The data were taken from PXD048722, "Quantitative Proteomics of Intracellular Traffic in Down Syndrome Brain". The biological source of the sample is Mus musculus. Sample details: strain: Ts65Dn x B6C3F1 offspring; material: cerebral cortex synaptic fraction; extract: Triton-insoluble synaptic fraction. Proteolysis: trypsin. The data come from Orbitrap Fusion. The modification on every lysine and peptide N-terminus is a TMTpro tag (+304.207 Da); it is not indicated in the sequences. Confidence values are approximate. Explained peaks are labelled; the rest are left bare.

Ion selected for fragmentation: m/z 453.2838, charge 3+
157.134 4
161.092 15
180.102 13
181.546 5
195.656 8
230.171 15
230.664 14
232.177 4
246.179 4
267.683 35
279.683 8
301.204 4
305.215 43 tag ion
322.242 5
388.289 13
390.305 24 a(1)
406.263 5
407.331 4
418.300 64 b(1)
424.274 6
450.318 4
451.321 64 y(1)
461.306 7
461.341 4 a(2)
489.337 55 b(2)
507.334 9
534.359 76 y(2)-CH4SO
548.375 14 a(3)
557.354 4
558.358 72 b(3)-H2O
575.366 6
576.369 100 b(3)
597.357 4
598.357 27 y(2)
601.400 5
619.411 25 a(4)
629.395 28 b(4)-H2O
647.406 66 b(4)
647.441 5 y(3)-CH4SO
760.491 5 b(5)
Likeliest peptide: IASAIM[Oxidation]K (prob. 99%)
Monoisotopic mass: 1356.8296 Da
Mass error: -0.0 ppm
Bond coverage: 6 of 6
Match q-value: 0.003
Order not shown by the fragments: none